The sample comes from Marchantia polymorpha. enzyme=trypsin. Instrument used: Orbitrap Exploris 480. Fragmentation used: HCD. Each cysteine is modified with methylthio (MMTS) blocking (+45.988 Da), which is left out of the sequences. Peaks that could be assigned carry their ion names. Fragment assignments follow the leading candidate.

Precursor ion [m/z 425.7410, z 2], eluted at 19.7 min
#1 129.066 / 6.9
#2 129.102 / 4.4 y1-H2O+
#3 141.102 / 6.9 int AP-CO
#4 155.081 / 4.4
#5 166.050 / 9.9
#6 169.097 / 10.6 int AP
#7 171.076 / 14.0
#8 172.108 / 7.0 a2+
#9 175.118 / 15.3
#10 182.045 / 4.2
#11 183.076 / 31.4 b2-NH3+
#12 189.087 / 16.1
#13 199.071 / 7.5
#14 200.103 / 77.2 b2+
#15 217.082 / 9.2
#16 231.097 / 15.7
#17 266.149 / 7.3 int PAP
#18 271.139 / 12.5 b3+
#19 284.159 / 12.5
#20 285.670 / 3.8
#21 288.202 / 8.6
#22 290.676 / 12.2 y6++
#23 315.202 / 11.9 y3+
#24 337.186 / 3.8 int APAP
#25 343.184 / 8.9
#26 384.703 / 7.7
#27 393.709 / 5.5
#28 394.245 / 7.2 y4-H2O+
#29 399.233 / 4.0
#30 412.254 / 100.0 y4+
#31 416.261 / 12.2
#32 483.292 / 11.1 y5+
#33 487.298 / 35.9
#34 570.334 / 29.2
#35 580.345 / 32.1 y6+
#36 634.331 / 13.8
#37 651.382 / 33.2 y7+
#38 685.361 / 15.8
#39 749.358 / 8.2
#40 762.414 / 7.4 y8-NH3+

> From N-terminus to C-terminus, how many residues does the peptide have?
Length: 9 residues.

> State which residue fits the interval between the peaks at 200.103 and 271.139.
Spacing 71.036 -> alanine (A), residue mass 71.037.

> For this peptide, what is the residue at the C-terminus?
It is lysine (K).

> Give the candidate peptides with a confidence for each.
AQAPAPPAK, 99%

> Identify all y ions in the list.
y3, y4, y5, y6 and y7.